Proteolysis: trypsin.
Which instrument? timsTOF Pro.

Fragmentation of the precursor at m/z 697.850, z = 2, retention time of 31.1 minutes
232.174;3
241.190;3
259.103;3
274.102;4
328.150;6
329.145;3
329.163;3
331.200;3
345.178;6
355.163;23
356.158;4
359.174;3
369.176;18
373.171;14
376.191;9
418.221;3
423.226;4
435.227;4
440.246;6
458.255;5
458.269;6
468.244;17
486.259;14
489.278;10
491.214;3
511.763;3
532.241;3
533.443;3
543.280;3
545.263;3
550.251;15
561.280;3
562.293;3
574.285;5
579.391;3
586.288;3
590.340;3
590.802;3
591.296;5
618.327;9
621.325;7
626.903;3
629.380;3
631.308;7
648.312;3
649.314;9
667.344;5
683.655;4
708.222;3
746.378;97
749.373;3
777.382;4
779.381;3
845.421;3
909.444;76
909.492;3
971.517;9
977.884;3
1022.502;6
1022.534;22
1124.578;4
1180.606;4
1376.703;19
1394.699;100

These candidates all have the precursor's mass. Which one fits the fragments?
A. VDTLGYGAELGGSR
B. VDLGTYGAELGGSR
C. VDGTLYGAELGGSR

Option: C; peptide: VDGTLYGAELGGSR.

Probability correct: 99%
What each peak is:
ion	m/z
int. DGT	274.10
y7²⁺	345.18
b4-H2O	355.16
y4-NH3	359.17
b4	373.17
y4	376.19
int. GTLY	435.23
b5-H2O	468.24
b5	486.26
y5	489.28
y10²⁺	511.76
y11²⁺	562.29
y12²⁺	590.80
y6	618.33
a6	621.33
b6-H2O	631.31
y13²⁺	648.31
b6	649.31
y8	746.38
b8	777.38
y9	909.44
y10	1022.53
y12	1180.61
precursor	1394.70